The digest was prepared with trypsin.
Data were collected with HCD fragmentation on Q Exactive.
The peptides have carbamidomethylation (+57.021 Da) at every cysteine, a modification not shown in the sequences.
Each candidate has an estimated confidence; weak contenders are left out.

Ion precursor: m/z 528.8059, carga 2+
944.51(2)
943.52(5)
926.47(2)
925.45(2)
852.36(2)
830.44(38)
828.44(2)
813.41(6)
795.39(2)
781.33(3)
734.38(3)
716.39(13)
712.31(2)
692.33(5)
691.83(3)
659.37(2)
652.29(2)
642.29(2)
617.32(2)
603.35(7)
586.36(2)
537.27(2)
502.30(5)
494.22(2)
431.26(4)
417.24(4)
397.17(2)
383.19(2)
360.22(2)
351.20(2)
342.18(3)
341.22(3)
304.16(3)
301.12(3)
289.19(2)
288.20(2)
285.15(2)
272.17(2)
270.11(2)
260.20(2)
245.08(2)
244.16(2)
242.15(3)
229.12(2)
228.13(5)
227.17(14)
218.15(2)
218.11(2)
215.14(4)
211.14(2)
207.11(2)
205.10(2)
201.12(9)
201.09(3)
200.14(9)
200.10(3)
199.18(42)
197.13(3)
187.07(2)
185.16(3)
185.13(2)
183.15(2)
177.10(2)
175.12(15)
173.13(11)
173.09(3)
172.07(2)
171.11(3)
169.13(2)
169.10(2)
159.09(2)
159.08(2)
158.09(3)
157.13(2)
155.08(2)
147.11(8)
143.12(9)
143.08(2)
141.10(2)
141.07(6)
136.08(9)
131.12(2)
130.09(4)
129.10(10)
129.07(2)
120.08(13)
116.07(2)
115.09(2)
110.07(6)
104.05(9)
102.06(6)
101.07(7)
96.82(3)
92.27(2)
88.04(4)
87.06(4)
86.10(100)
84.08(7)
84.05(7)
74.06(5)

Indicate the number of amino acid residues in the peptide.
Residues: 9.

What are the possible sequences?
  LLNGELLER (confidence 99%)

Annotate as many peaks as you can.
86.10 [Imm-L/I]; 199.18 [a2]; 830.44 [y7]; 175.12 [y1]; 227.17 [b2]; 716.39 [y6]; 200.14 [int(LN-CO)]; 84.05 [Imm-E-H2O]; 102.06 [Imm-E]; 813.41 [y7-NH3]; 228.13 [int(LN)]; 943.52 [y8]; 87.06 [Imm-N]; 417.24 [y3]; 301.12 [int(NGE)]; 304.16 [y2]; 341.22 [b3]; 158.09 [y1-NH3]; 659.37 [y5]; 285.15 [int(LNG)]; 172.07 [int(NG)]; 159.08 [int(GE-CO)]; 187.07 [int(GE)]